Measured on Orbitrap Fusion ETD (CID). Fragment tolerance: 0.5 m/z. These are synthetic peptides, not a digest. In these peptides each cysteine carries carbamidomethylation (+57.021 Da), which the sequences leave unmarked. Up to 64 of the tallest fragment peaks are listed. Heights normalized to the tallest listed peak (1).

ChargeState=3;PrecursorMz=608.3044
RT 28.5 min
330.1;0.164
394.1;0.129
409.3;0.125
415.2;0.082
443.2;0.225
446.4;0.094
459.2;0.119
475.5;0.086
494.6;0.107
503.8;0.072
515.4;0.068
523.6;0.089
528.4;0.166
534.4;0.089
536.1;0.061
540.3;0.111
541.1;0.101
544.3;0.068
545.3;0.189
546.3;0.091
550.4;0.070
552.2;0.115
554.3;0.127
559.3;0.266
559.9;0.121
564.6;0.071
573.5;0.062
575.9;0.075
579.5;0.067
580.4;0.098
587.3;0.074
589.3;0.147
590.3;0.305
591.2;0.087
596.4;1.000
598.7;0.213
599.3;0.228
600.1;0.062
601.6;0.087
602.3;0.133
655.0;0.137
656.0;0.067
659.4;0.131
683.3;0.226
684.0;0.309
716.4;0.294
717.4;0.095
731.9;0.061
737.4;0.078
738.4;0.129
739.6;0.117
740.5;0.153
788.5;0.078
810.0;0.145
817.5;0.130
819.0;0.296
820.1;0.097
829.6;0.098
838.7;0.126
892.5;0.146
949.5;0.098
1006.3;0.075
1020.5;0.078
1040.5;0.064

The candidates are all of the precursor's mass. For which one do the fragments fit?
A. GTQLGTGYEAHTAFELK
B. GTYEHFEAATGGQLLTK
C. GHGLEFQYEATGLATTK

Candidate B. Matches among the b and y ions: 6 for A, 13 for B and 6 for C.

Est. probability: 0.99
Fragment assignments: 409.3 [y8++]; 503.8 [b9++]; 545.3 [y11++ or b10-H2O++]; 554.3 [b10++]; 659.4 [y6+]; 716.4 [y7+]; 717.4 [y7+ 13C]; 731.9 [b14++]; 788.5 [b15++]; 817.5 [y8+]; 1006.3 [b9+]